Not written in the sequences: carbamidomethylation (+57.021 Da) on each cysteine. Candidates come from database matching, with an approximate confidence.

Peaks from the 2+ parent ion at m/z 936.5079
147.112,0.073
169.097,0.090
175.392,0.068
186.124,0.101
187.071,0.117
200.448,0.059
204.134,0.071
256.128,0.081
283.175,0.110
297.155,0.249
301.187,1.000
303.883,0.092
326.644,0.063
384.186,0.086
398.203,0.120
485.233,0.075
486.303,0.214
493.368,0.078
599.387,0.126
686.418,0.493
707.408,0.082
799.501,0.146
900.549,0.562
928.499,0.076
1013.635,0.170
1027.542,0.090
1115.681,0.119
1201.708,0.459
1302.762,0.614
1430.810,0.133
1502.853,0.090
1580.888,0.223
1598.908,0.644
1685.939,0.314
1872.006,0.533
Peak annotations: y(1) 147.112; y(2) 204.134; y(3) 301.187; y(5) 486.303; y(6) 599.387; y(7) 686.418; y(8) 799.501; y(9) 900.549; y(10) 1013.635; y(12) 1201.708; y(13) 1302.762; y(14) 1430.810; y(16) 1598.908; y(17) 1685.939; b(2) 187.071; y(2)-H2O 186.124; y(3)-H2O 283.175; y(16)-H2O 1580.888; precursor 1872.006; int. PA 169.097; int. SPA 256.128; int. PAQ 297.155; int. SPAQ 384.186; int. PAQT 398.203; int. PAQTS 485.233
Candidate peptides: {"GESPAQTSTITISIGKPGK": "near certain"}
Modifications: none; Elemental formula: C80H138N22O29; Calculated monoisotopic mass: 1871.0000 Da; Intensity explained: 89%; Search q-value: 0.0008; Protein: Uncharacterized protein (NVIE_016740, A0A060HS03); Organism: Nitrososphaera viennensis; Precursor neutral mass: 1871.001 Da

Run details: Sampled organism(s): Nitrososphaera viennensis EN76. The protease used was trypsin. Source instrument: Q Exactive HF. Fragments with a clear isotope pattern were recalculated as singly charged ions.